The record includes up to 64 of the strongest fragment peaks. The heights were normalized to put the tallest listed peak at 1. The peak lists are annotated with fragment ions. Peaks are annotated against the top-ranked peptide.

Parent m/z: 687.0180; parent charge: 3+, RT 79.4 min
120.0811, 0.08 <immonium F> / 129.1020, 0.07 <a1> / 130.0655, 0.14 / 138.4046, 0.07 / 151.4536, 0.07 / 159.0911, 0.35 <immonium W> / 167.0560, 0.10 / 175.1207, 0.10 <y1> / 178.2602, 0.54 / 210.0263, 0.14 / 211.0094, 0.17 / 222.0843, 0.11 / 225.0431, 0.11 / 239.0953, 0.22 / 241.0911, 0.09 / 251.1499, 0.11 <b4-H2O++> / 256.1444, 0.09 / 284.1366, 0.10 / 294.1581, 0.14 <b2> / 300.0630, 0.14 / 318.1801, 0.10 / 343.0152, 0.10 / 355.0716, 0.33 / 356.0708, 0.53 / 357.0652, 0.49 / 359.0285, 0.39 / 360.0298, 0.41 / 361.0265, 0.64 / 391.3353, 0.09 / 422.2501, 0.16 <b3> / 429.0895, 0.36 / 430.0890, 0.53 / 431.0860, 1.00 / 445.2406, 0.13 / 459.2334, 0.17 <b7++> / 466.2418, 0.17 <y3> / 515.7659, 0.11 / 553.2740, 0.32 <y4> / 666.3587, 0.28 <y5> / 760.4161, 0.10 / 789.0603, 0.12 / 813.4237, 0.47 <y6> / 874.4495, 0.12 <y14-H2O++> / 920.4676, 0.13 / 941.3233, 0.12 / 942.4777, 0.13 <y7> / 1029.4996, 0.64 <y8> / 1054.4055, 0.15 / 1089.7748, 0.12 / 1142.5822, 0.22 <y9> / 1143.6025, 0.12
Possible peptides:
* [+43.0058]-IHKPDPWLSEFLSQYR 80%
* something else 20%
Precursor neutral mass: 2058.032 Da

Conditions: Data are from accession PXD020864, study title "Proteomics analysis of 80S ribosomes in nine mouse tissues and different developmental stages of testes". Sample organism: Mus musculus. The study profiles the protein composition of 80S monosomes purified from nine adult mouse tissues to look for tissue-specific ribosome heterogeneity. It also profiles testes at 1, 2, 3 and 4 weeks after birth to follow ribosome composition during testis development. Recorded for this sample: material: kidney; time: adult; extract: 80S ribosome (monosome) proteins. Enzyme used for proteolysis: trypsin. Data were collected with HCD fragmentation on Orbitrap Fusion Lumos.